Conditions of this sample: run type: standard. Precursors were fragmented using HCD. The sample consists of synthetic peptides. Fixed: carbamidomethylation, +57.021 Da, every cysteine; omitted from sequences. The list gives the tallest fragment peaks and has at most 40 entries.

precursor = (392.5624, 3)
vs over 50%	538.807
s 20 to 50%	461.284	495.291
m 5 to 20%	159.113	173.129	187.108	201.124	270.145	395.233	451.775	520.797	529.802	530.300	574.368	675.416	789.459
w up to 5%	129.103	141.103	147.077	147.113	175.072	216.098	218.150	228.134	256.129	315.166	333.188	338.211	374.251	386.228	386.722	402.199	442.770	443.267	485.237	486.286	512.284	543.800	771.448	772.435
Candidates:
  VSSINTISRAK - almost certain, 99%
Bond coverage: 10 of 10
Neutral mass: 1174.665 Da
Order not fixed by the main ion series: none
What each peak is: y_10²⁺ = 538.807; y_9²⁺ = 495.291; y_4 = 461.284; y_7 = 789.459; a_2 = 159.113; y_7²⁺ = 395.233; y_10-NH3²⁺ = 530.300; y_10-H2O²⁺ = 529.802; y_8²⁺ = 451.775; y_5 = 574.368; b_2 = 187.108; y_6 = 675.416; y_2-NH3 = 201.124; y_9-H2O²⁺ = 486.286; y_7-H2O²⁺ = 386.228; y_7-NH3 = 772.435; y_7-NH3²⁺ = 386.722; int(SS) = 175.072; y_7-H2O = 771.448; y_8-H2O²⁺ = 442.770; int(IN) = 228.134; int(NT) = 216.098; y_1-H2O = 129.103; y_1 = 147.113; int(SIN) = 315.166; y_3 = 374.251; b_3-H2O = 256.129; y_6²⁺ = 338.211; int(SSIN) = 402.199; int(SS-CO) = 147.077; y_2 = 218.150